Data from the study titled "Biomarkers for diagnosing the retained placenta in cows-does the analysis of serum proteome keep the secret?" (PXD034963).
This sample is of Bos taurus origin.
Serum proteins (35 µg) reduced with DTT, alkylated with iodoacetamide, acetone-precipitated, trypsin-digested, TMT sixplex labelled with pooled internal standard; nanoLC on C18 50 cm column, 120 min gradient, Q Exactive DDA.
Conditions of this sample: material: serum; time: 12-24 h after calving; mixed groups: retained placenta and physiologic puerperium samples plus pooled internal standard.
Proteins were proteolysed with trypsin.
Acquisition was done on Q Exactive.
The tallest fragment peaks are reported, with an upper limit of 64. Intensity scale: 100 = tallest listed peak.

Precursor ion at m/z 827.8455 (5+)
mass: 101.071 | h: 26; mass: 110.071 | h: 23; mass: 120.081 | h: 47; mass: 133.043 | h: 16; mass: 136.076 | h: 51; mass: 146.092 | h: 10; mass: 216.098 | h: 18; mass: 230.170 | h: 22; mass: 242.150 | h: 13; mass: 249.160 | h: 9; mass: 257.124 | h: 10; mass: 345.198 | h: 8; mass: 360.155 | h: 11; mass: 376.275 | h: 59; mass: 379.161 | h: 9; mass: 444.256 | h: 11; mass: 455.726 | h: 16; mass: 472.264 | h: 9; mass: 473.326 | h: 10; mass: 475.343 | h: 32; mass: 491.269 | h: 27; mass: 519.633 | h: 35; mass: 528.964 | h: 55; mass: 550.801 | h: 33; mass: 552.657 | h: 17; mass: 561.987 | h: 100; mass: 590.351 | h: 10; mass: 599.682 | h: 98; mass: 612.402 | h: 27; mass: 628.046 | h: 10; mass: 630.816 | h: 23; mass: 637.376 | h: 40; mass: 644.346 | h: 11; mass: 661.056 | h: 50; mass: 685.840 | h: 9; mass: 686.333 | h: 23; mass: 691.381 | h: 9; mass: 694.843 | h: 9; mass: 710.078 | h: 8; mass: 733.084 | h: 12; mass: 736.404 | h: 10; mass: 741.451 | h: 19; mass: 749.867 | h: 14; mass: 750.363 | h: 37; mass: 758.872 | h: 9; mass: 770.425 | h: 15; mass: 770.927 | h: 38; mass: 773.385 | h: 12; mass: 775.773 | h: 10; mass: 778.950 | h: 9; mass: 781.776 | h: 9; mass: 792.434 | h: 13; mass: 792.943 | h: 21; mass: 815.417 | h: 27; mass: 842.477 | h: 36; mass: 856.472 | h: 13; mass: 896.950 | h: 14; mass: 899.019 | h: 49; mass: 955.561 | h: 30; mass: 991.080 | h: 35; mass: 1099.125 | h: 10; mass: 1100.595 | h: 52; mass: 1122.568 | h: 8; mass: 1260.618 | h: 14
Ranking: {"(tmt)-DLGEEHFK(tmt)GLVLIAFSQYLQQC(cam)PFDEHVK(tmt)": "99%"}
Theoretical neutral mass: 4134.1857 Da
Error: +1.3 ppm
Matched intensity: 85%
Protein: Albumin (ALB, P02769)
Residues whose order the peaks leave open: L2-E4, F7-K8, S16-Q17, P23-F24
Identified fragments: b_11³⁺ = 561.987, b_12³⁺ = 599.682, y_1 = 376.275, b_10³⁺ = 528.964, y_7 = 1100.595, imm. Y = 136.076, b_14³⁺ = 661.056, b_12²⁺ = 899.019, imm. F = 120.081, b_13³⁺ = 637.376, y_10-NH3²⁺ = 750.363, b_11²⁺ = 842.477, b_14²⁺ = 991.080, y_7²⁺ = 550.801, y_2 = 475.343, b_13²⁺ = 955.561, b_9³⁺ = 491.269, y_11²⁺ = 815.417, y_3 = 612.402, imm. Q = 101.071, imm. H = 110.071, y_9-NH3²⁺ = 686.333, y_8²⁺ = 630.816, intact tag = 230.170, b_10²⁺ = 792.943, y_4 = 741.451, internal SQ = 216.098, b_6²⁺ = 455.726, imm. C(cam) = 133.043, y_12²⁺ = 896.950, y_10-H2O²⁺ = 749.867, y_8 = 1260.618, y_5 = 856.472, internal LQ = 242.150, b_5 = 773.385, internal PFD = 360.155, b_4 = 644.346, b_9²⁺ = 736.404, internal QQ = 257.124, b_16-H2O²⁺ = 1099.125, b_17³⁺ = 781.776, y_9-H2O²⁺ = 685.840, internal SQY = 379.161, y_9²⁺ = 694.843, b_8³⁺ = 472.264, y_10²⁺ = 758.872, b_15³⁺ = 710.078, b_1 = 345.198